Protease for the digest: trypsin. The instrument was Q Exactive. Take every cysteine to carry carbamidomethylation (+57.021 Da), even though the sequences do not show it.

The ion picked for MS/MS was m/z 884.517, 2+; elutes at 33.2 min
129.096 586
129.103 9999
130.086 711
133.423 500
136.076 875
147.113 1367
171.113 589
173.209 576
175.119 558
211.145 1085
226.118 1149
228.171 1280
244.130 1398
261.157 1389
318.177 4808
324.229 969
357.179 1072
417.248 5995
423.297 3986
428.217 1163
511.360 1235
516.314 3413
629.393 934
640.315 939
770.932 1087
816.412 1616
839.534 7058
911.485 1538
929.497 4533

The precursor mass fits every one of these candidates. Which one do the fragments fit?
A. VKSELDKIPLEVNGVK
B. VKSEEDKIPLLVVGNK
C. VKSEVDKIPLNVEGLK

Best fit: B

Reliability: 0.99
Identified fragments: {"129.103": "y1-H2O", "130.086": "y1-NH3", "147.113": "y1", "211.145": "b2-NH3", "228.171": "b2", "244.130": "y2-NH3", "261.157": "y2", "318.177": "y3", "324.229": "int(IPL)", "417.248": "y4", "423.297": "int(PLLV)", "516.314": "y5", "629.393": "y6", "770.932": "y14²⁺", "816.412": "b7", "839.534": "y8", "911.485": "b8-H2O", "929.497": "b8"}